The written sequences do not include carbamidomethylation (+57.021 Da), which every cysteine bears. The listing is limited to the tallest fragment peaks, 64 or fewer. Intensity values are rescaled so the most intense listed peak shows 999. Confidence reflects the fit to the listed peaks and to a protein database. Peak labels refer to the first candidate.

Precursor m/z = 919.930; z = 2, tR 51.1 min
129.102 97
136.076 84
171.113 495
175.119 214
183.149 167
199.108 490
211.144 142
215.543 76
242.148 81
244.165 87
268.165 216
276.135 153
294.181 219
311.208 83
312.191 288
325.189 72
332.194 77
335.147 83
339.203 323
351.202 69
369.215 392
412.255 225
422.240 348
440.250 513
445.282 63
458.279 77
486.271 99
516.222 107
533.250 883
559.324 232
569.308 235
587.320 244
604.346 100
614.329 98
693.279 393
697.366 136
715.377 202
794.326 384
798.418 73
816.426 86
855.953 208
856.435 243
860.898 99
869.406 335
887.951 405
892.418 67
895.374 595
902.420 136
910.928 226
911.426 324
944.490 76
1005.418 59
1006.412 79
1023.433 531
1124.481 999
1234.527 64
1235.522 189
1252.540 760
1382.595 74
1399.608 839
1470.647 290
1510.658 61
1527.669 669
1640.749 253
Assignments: y9 (1124.481); y4 (533.250); y11 (1399.608); y10 (1252.540); y13 (1527.669); y7 (895.374); y8 (1023.433); b5 (440.250); a2 (171.113); b2 (199.108); y5 (693.279); b4 (369.215); y6 (794.326); b5-H2O (422.240); y15(2+) (869.406); p-H2O(2+) iso1 (911.426); internal PLGA (339.203); y12 (1470.647); b3 (312.191); y14 (1640.749); b6 (587.320); b6-H2O (569.308); a6 (559.324); p-H2O(2+) (910.928); a5 (412.255); b3-H2O (294.181); internal PLG (268.165); y1 (175.119); b7 (715.377); y10-NH3 (1235.522); internal PL-CO (183.149); internal FQ (276.135); internal PL (211.144); b7-H2O (697.366); y4-NH3 (516.222); y15-NH3(2+) (860.898); internal PLGAF (486.271); internal PLGAFQ (614.329); b8 (816.426); y2 (335.147); internal LGA (242.148); y8-NH3 (1006.412); b9 (944.490); b8-H2O (798.418); b4-H2O (351.202); y10-H2O (1234.527); y8-H2O (1005.418)
First choice: TPLGAFQTQTTCPTCR, probability 0.99
PTMs: only the fixed ones | Molecular formula: C76H123N23O26S2 | Monoisotopic mass: 1837.8451 Da | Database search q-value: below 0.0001 | Protein match: Heat shock protein 40 (Hsp, D8LFN1) | Protein positions: 280-295 | Species: Ectocarpus siliculosus

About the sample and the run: The analysed material came from Ectocarpus siliculosus. Recorded for this sample: strain: Ec32; material: histones from isolated nuclei; extract: acid-extracted histones, SDS-PAGE gel band, protease digest. Digestion enzyme: trypsin. Spectra were acquired by HCD fragmentation; the instrument was Q Exactive HF-X.